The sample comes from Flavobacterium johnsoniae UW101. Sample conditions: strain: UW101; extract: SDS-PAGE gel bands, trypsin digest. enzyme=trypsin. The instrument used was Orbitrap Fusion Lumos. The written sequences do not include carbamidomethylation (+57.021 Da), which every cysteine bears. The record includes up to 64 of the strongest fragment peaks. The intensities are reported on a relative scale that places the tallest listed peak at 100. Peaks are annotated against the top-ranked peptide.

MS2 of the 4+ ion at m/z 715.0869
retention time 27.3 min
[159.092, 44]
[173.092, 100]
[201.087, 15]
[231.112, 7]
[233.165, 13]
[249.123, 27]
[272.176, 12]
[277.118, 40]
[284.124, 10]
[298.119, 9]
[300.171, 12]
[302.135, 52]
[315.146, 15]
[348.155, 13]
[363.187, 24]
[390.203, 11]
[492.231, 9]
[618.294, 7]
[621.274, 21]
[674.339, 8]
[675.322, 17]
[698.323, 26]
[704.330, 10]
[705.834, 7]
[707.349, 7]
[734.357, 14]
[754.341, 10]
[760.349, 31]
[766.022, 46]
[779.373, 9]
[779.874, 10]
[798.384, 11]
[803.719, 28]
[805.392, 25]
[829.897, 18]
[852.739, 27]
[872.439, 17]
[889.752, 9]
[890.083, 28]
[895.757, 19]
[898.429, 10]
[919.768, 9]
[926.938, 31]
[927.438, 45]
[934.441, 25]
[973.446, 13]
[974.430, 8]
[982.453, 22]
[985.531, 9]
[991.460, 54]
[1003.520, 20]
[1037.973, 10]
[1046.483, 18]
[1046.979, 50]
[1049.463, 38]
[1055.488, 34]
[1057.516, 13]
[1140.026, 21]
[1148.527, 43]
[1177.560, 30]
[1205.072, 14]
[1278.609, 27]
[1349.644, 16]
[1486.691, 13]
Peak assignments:
m/z 363.19: y3
m/z 492.23: y4
m/z 621.27: y5
m/z 734.36: y6
m/z 805.39: y7
m/z 934.44: y8
m/z 1049.46: y9
m/z 1177.56: y10
m/z 1278.61: y11
m/z 1349.64: y12
m/z 675.32: y12²⁺
m/z 1486.69: y13
m/z 779.37: y14²⁺
m/z 829.90: y15²⁺
m/z 898.43: y16²⁺
m/z 926.94: y17²⁺
m/z 618.29: y17³⁺
m/z 991.46: y18²⁺
m/z 1055.49: y19²⁺
m/z 1148.53: y20²⁺
m/z 766.02: y20³⁺
m/z 1205.07: y21²⁺
m/z 803.72: y21³⁺
m/z 852.74: y22³⁺
m/z 895.76: y23³⁺
m/z 173.09: b2
m/z 302.14: b3
m/z 982.45: y18-H2O²⁺
m/z 1046.48: y19-H2O²⁺
m/z 1046.98: y19-NH3²⁺
m/z 284.12: b3-H2O
m/z 201.09: int. AE
m/z 249.12: int. EF-CO
m/z 272.18: int. LW-CO
m/z 277.12: int. EF
m/z 300.17: int. LW
m/z 315.15: int. WQ
m/z 348.16: int. AEF
m/z 390.20: int. EFL
m/z 159.09: imm(W)
m/z 779.87: y14²⁺ 13C
m/z 927.44: y17²⁺ 13C
Best candidate: TAEFLWQEGHTAHATKDEAIEESEK
Match confidence: 0.99
PTMs: none | Elemental formula: C124H185N33O45 | Calculated mass: 2856.3202 Da | Mass error: -0.6 ppm | Taxon: Flavobacterium johnsoniae | Precursor neutral mass: 2856.318 Da